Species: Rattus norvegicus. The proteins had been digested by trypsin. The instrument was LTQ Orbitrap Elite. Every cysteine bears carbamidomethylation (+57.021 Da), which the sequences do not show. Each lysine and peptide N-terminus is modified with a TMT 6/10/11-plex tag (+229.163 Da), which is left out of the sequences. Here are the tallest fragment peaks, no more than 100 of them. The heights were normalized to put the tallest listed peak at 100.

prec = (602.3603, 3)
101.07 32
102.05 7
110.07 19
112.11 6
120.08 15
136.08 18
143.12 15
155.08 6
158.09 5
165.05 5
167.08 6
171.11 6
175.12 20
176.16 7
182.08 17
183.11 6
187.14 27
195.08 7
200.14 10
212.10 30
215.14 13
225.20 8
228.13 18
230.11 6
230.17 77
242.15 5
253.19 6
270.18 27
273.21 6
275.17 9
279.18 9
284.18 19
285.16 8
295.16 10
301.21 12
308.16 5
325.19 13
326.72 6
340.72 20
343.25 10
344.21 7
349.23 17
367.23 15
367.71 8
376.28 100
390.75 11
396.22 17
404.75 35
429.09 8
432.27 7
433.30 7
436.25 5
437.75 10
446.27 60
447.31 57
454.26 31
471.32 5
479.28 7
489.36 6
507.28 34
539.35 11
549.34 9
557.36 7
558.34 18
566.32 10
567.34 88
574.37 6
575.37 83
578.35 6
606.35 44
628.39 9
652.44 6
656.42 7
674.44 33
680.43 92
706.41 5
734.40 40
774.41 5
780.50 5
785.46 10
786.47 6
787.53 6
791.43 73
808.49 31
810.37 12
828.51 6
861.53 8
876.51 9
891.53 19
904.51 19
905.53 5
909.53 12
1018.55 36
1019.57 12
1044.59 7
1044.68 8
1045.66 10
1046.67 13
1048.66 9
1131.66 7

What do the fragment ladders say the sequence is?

The uncharged mass of the precursor at m/z 602.3603 (3+) is 1804.059 Da.

y ions, from the C-terminus, starting at water plus a proton (19.018):
y1 376.28: +357.26 = K(+229.16)
y2 447.31: +71.03 = A
y3 575.37: +128.06 = Q
y4 674.44: +99.07 = V
y5 787.53: +113.09 = L/I
From: last y ion; to: whole peptide (MH+); difference: 1017.54 = residues left unassigned

b-ion ladder, read starting at the N-terminus, from a single proton (1.007):
b1 344.21: +343.20 = N with the terminal +229.16
b2 507.28: +163.07 = Y
b3 606.35: +99.07 = V
b4 734.40: +128.05 = Q
b5 791.43: +57.03 = G
b6 904.51: +113.08 = L/I
b7 1018.55: +114.04 = N

Answer: the peptide is NYVQGINLVQAK, with calculated mass 1804.061 Da. The mass differences alone cannot distinguish L from I.

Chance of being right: 99%
Identified fragments: 376.28 y_1, 447.31 y_2, 575.37 y_3, 674.44 y_4, 787.53 y_5, 344.21 b_1, 507.28 b_2, 606.35 b_3, 734.40 b_4, 791.43 b_5, 904.51 b_6, 1018.55 b_7, 557.36 y_3-18, 558.34 y_3-17, 479.28 a_2, 578.35 a_3, 876.51 a_6, 285.16 internal VQG, 101.07 imm Q, 136.08 imm Y, 230.17 tag ion